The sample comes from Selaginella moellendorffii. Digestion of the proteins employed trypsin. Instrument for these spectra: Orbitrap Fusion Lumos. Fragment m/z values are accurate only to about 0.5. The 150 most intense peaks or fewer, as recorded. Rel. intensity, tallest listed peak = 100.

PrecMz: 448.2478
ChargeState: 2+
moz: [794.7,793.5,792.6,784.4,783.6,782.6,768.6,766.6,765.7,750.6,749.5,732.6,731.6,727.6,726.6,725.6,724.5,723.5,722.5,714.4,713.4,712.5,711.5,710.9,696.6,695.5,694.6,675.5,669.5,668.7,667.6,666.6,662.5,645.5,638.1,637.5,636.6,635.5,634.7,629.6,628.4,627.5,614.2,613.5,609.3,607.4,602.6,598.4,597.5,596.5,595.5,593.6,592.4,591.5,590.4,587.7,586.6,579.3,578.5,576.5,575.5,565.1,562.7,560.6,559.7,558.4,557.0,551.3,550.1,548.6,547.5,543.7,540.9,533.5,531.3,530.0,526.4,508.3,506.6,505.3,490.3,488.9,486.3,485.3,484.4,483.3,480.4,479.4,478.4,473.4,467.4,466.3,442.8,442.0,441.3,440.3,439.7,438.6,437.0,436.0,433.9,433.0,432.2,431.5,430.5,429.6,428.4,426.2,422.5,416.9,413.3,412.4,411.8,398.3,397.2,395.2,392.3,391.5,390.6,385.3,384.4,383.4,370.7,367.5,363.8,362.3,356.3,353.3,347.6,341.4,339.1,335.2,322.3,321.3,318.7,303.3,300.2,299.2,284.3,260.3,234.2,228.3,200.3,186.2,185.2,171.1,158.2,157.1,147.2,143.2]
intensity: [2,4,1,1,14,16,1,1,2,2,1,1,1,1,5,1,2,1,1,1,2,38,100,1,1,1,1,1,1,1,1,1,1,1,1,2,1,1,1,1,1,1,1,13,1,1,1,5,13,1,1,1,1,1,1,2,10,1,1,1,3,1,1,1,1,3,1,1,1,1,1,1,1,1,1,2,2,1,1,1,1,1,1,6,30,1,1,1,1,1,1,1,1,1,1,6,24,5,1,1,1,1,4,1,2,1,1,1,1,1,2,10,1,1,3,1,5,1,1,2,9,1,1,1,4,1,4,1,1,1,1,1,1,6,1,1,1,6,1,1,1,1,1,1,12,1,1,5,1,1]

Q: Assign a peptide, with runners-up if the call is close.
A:
  LANIYSSK, probability 0.99

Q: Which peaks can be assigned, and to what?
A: b2+ at 185.2, y3+ at 321.3, y6++ at 356.3, a4+ at 384.4, b4+ at 412.4, b4+ isotope at 413.3, precursor-H2O++ at 439.7, y4+ at 484.4, y4+ isotope at 485.3, b5-NH3+ at 558.4, b5+ at 575.5, b5+ isotope at 576.5, y5+ at 597.5, y5+ isotope at 598.4, y6+ at 711.5, y6+ isotope at 712.5, y7+ at 782.6